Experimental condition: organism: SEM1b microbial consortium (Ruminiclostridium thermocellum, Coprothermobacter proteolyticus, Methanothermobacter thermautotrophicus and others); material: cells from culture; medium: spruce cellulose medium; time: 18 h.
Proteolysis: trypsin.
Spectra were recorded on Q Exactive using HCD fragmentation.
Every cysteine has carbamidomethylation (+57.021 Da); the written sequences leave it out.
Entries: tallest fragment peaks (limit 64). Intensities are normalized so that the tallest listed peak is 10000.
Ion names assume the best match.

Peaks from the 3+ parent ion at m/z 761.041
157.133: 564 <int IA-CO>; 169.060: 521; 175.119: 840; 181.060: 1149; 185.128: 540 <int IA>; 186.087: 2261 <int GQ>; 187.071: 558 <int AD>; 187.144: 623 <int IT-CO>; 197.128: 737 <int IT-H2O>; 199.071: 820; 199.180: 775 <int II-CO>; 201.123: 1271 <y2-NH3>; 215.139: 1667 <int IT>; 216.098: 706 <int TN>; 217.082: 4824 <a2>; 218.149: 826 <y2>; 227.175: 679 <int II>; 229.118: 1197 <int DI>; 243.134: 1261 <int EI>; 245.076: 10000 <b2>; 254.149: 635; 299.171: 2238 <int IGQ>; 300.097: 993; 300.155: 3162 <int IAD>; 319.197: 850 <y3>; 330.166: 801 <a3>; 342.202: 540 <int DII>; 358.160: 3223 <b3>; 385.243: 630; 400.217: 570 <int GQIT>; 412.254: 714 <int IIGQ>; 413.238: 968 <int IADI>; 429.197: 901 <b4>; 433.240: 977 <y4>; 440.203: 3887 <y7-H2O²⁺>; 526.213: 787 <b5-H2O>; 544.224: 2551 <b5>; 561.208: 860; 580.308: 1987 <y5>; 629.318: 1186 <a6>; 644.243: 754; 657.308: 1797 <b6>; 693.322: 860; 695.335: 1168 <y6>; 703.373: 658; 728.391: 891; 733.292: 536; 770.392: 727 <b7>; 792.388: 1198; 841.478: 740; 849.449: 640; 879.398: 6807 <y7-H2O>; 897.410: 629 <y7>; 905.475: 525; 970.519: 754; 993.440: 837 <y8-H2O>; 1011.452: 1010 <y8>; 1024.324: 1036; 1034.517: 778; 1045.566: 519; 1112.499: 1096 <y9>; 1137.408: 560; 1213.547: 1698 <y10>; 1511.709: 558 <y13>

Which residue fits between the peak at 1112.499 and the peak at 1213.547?
Spacing 101.048 -> threonine (T), residue mass 101.048.

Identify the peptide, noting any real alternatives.
DEIADIIGQITTNW[Oxidation]DFNTAK
Estimated confidence: 0.90
Next best: n/a

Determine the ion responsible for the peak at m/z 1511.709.
Peak at m/z 1511.709, assigned y13: the last 13 residues (GQITTNWDFNTAK), charge 1+.